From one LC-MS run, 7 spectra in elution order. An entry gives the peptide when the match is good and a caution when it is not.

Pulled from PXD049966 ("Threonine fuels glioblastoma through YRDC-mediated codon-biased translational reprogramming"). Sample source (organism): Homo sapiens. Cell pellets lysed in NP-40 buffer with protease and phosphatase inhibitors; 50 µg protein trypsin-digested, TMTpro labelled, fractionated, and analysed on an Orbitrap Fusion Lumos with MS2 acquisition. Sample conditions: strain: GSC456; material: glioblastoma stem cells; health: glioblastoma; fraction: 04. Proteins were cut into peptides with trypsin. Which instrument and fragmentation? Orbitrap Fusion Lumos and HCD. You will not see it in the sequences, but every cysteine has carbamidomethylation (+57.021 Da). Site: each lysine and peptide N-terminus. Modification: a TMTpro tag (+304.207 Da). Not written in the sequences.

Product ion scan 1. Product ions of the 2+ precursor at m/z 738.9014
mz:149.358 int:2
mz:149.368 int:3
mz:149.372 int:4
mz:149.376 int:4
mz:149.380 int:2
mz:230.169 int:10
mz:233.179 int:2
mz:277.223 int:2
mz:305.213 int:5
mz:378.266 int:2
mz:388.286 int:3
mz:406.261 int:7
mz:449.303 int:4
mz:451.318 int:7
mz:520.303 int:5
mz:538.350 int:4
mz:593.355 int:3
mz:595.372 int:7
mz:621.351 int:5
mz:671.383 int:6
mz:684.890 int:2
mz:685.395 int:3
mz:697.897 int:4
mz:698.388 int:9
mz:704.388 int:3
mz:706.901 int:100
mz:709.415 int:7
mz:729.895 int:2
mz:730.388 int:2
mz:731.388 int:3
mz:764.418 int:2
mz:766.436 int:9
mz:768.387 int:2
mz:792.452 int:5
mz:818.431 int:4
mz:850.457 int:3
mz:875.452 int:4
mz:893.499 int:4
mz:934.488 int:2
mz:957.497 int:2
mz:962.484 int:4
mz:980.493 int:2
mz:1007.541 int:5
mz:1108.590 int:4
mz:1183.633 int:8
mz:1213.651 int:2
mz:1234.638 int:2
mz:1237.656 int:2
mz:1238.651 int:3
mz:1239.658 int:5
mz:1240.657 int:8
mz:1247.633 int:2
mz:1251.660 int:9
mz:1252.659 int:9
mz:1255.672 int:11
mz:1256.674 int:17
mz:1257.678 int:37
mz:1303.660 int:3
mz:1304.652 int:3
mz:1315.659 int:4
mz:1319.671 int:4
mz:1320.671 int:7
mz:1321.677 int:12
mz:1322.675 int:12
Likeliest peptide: TNTM[Oxidation]NGSK
Confidence in the match: 0.90
Modifications: oxidation on M4 | Molecular formula: C48[13C]14H107N13[15N]4O21S | Theoretical neutral mass: 1475.7899 Da | Taxon: Homo sapiens
Fragment ions:
305.213 → tag ion
378.266 → a(1)
406.261 → b(1)
451.318 → y(1)
520.303 → b(2)
538.350 → y(2)
593.355 → a(3)
595.372 → y(3)
621.351 → b(3)
704.388 → b(4)-CH4SO
706.901 → prec-CH4SO++
709.415 → y(4)
729.895 → prec-H2O++
730.388 → prec-NH3++
768.387 → b(4)
792.452 → y(5)-CH4SO
818.431 → b(5)-CH4SO
875.452 → b(6)-CH4SO
893.499 → y(6)-CH4SO
957.497 → y(6)
962.484 → b(7)-CH4SO
1007.541 → y(7)-CH4SO

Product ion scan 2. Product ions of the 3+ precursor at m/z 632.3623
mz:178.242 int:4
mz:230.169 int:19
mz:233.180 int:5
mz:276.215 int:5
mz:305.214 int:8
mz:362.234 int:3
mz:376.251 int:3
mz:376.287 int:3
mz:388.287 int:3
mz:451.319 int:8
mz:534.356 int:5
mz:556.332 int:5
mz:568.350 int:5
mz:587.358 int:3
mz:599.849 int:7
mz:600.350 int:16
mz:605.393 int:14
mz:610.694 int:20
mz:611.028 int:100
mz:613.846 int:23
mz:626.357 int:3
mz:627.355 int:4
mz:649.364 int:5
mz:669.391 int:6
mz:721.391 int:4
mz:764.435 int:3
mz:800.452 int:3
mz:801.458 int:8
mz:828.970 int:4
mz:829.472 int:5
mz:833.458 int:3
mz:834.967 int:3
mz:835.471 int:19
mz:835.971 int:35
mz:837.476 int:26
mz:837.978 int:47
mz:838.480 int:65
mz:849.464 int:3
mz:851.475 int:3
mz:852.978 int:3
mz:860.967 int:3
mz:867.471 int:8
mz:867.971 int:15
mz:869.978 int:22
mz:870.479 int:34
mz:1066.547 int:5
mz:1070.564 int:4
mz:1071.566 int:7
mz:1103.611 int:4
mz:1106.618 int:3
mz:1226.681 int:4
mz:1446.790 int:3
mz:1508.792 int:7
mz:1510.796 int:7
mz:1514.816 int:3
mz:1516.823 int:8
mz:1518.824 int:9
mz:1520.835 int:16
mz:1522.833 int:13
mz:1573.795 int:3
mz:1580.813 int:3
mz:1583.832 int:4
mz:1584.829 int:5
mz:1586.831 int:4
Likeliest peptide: GTSKEDAM[Oxidation]K
Confidence in the match: 0.90
Modifications: oxidation on M8 | Molecular formula: C62[13C]21H142N14[15N]6O26S | Theoretical neutral mass: 1894.0651 Da | Taxon: Homo sapiens
Fragment ions:
305.214 → tag ion
362.234 → b(1)
451.319 → y(1)
534.356 → y(2)-CH4SO
556.332 → b(5)++
605.393 → y(3)-CH4SO
611.028 → prec-CH4SO+++
613.846 → b(6)++
626.357 → prec-H2O+++
649.364 → b(7)++
669.391 → y(3)
849.464 → y(5)-CH4SO
1226.681 → b(6)
1516.823 → y(8)-NH3

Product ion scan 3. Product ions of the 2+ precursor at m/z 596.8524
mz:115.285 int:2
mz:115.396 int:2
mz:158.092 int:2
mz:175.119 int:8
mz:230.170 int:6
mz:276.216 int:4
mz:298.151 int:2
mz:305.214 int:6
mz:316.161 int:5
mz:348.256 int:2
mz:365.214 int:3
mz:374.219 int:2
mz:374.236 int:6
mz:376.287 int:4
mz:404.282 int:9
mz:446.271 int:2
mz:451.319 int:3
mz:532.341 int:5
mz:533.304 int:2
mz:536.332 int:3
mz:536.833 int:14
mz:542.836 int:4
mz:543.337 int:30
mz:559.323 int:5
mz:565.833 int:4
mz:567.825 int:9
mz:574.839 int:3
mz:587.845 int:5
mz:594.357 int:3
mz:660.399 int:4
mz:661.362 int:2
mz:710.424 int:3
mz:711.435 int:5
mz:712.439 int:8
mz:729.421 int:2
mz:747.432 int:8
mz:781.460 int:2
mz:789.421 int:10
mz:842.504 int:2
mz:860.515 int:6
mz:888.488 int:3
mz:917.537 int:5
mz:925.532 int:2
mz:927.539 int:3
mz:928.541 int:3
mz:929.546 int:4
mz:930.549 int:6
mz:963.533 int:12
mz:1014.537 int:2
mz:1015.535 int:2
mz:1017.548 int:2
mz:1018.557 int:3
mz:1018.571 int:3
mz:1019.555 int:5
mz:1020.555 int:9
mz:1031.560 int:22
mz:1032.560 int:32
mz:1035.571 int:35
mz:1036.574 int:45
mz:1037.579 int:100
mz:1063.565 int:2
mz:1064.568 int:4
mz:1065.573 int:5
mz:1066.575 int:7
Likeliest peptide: VQQSLGTR
Confidence in the match: 0.99
Modifications: only the fixed ones | Molecular formula: C44[13C]7H90N14[15N]2O16 | Theoretical neutral mass: 1191.6896 Da | Taxon: Homo sapiens
Fragment ions:
158.092 → y(1)-NH3
175.119 → y(1)
305.214 → tag ion
316.161 → y(3)-NH3
376.287 → a(1)
404.282 → b(1)
446.271 → y(4)
532.341 → b(2)
533.304 → y(5)
587.845 → prec-H2O++
660.399 → b(3)
661.362 → y(6)
729.421 → b(4)-H2O
747.432 → b(4)
789.421 → y(7)
842.504 → b(5)-H2O
860.515 → b(5)
917.537 → b(6)

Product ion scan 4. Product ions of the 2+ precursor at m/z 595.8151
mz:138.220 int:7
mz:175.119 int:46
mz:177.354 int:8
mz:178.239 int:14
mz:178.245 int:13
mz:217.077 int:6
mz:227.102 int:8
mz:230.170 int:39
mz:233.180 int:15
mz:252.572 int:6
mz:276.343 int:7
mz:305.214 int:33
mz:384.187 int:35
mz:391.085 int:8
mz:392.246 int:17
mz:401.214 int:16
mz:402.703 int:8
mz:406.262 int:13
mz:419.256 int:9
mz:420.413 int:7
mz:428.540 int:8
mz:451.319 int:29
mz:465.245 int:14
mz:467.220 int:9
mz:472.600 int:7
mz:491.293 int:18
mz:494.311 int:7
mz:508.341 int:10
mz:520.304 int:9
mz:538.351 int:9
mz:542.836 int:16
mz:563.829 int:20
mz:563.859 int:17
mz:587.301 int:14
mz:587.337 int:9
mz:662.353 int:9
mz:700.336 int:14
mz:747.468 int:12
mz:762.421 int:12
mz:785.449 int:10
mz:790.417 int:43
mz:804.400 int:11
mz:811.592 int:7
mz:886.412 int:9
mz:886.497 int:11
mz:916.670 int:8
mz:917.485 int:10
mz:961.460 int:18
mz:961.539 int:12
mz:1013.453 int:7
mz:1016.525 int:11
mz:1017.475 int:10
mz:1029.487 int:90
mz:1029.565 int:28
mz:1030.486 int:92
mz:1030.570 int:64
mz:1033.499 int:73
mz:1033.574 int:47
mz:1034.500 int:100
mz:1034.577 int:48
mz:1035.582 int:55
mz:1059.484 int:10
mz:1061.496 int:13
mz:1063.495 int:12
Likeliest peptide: WGNQPER
Confidence in the match: 0.75
Fragment ions:
175.119 → y(1)
305.214 → tag ion
384.187 → y(3)-NH3
401.214 → y(3)
491.293 → b(1)
587.301 → prec-NH3++
662.353 → b(3)
700.336 → y(6)
762.421 → a(4)
790.417 → b(4)

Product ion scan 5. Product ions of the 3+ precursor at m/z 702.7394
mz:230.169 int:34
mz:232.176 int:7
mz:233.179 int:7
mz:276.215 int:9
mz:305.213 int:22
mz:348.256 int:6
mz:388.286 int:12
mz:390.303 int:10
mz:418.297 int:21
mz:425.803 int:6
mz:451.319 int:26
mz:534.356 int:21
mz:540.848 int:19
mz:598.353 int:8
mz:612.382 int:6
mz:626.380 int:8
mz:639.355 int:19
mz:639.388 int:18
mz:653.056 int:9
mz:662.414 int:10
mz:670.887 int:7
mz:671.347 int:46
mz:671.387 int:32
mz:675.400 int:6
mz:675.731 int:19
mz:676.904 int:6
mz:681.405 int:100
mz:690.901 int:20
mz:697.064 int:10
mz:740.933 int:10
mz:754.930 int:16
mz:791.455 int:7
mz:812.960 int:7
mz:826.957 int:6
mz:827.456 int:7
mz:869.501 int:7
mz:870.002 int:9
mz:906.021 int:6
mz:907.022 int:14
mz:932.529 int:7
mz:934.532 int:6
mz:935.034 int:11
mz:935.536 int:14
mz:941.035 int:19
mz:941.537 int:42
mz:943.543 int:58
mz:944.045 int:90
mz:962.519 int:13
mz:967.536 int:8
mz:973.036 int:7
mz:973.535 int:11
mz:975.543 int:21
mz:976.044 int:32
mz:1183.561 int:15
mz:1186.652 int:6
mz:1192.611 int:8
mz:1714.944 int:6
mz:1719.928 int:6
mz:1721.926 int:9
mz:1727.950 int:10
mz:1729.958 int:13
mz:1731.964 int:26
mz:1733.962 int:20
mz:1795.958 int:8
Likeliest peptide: LKTEGNEQM[Oxidation]K
Confidence in the match: 0.90
Modifications: oxidation on M9 | Molecular formula: C72[13C]21H159N17[15N]6O28S | Theoretical neutral mass: 2105.1972 Da | Taxon: Homo sapiens
Fragment ions:
305.213 → tag ion
390.303 → a(1)
418.297 → b(1)
425.803 → b(2)++
451.319 → y(1)
534.356 → y(2)-CH4SO
540.848 → b(4)++
598.353 → y(2)
626.380 → b(6)++
662.414 → y(3)-CH4SO
681.405 → prec-CH4SO+++
690.901 → b(7)++
697.064 → prec-NH3+++
754.930 → b(8)++
791.455 → y(4)-CH4SO
962.519 → y(6)-CH4SO
1192.611 → y(8)-CH4SO

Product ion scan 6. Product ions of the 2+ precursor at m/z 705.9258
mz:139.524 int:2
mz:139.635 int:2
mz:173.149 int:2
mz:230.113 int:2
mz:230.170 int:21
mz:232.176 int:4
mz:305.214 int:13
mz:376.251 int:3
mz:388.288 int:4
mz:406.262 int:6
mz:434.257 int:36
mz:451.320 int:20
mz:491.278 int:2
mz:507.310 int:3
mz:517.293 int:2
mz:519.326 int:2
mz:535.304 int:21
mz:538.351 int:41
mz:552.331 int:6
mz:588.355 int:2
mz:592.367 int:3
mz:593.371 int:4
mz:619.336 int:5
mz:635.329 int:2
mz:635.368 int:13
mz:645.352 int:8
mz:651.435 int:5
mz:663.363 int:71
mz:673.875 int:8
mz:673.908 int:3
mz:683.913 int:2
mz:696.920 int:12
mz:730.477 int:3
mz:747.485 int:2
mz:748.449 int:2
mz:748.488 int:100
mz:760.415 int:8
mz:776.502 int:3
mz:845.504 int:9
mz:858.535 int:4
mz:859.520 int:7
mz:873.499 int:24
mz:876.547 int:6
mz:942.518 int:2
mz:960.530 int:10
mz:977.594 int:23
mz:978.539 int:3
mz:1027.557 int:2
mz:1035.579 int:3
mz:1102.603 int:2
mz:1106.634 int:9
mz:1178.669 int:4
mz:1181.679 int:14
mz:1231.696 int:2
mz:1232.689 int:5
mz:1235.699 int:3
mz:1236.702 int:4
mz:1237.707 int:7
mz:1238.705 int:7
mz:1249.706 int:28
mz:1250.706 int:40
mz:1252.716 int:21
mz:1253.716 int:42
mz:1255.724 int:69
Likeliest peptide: ETQPISK
Confidence in the match: 0.99
Modifications: only the fixed ones | Molecular formula: C50[13C]14H109N11[15N]4O19 | Theoretical neutral mass: 1409.8375 Da | Taxon: Homo sapiens
Fragment ions:
230.113 → internal TQ
305.214 → tag ion
406.262 → a(1)
434.257 → b(1)
451.320 → y(1)
507.310 → a(2)
517.293 → b(2)-H2O
535.304 → b(2)
538.351 → y(2)
635.368 → a(3)
645.352 → b(3)-H2O
651.435 → y(3)
663.363 → b(3)
696.920 → prec-H2O++
730.477 → y(4)-H2O
748.488 → y(4)
760.415 → b(4)
845.504 → a(5)
858.535 → y(5)-H2O
859.520 → y(5)-NH3
873.499 → b(5)
876.547 → y(5)
942.518 → b(6)-H2O
960.530 → b(6)
977.594 → y(6)

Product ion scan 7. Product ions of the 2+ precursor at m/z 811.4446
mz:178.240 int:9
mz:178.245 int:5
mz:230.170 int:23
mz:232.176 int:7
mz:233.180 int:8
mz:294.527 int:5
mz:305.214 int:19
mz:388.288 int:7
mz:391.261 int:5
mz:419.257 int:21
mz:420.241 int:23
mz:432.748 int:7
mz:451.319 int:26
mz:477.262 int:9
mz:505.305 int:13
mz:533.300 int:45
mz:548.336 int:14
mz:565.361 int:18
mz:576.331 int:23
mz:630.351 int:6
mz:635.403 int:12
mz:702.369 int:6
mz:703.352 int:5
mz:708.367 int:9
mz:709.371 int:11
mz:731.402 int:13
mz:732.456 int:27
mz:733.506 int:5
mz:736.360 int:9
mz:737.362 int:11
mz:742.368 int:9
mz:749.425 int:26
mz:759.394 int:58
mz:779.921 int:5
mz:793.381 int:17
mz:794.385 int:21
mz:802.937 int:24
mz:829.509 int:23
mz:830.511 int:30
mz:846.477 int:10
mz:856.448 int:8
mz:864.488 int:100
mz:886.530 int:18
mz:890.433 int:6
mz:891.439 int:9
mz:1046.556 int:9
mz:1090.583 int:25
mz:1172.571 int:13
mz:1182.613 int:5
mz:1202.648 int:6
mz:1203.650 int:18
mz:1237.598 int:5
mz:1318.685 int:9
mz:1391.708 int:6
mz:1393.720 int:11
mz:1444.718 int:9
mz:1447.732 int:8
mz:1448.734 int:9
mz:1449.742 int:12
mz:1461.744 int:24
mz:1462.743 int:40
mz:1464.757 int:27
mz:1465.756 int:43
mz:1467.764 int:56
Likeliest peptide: DGVCGPPPSK
Confidence in the match: 0.99
Modifications: only the fixed ones | Molecular formula: C58[13C]14H118N14[15N]4O21S | Theoretical neutral mass: 1620.8791 Da | Taxon: Homo sapiens
Fragment ions:
305.214 → tag ion
420.241 → b(1)
451.319 → y(1)
477.262 → b(2)
548.336 → a(3)
576.331 → b(3)
635.403 → y(3)
708.367 → a(4)
732.456 → y(4)
736.360 → b(4)
793.381 → b(5)
802.937 → prec-NH3++
829.509 → y(5)
886.530 → y(6)
890.433 → b(6)
1046.556 → y(7)
1202.648 → y(9)